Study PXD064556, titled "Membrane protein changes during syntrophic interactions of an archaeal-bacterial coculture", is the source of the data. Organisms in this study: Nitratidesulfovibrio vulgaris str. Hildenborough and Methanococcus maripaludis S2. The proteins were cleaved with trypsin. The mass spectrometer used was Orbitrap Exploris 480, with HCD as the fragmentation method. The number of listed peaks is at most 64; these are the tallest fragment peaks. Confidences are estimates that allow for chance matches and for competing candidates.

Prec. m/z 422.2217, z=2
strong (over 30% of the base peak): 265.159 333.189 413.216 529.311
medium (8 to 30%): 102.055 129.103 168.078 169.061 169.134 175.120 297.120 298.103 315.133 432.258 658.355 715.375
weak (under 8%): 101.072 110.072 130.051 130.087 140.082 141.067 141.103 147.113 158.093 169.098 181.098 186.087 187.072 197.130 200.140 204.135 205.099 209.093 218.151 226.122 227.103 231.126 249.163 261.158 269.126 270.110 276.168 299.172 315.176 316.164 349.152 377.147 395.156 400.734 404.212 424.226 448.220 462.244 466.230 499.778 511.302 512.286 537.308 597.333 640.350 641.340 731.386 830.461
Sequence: QGEPVGTR (very high, 99%)
Monoisotopic mass: 842.4246 Da
Error: +5.0 ppm
Intensity explained: 81%
Cleavages seen: 7 of 7
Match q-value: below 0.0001
Source protein: Large ribosomal subunit protein uL14 (rplN, Q72CH0)
Position in protein: 90-97
Organism: Nitratidesulfovibrio vulgaris
Precursor neutral mass: 842.429 Da
Order not fixed by the main ion series: none
Explained peaks:
| m/z | ion |
|---|---|
| 101.07 | a1 |
| 102.06 | imm. E |
| 158.09 | a2 |
| 168.08 | b2-H2O |
| 169.06 | b2-NH3 |
| 169.13 | internal PV-CO |
| 175.12 | y1 |
| 186.09 | b2 |
| 187.07 | internal GE |
| 197.13 | internal PV |
| 209.09 | internal EP-H2O |
| 227.10 | internal EP |
| 265.16 | y5 2+ |
| 276.17 | y2 |
| 297.12 | b3-H2O |
| 298.10 | b3-NH3 |
| 315.13 | b3 |
| 315.18 | y3-H2O |
| 316.16 | y3-NH3 |
| 333.19 | y3 |
| 395.16 | b4-NH3 |
| 413.22 | precursor-H2O 2+ |
| 432.26 | y4 |
| 511.30 | y5-H2O |
| 512.29 | y5-NH3 |
| 529.31 | y5 |
| 640.35 | y6-H2O |
| 658.36 | y6 |
| 715.38 | y7 |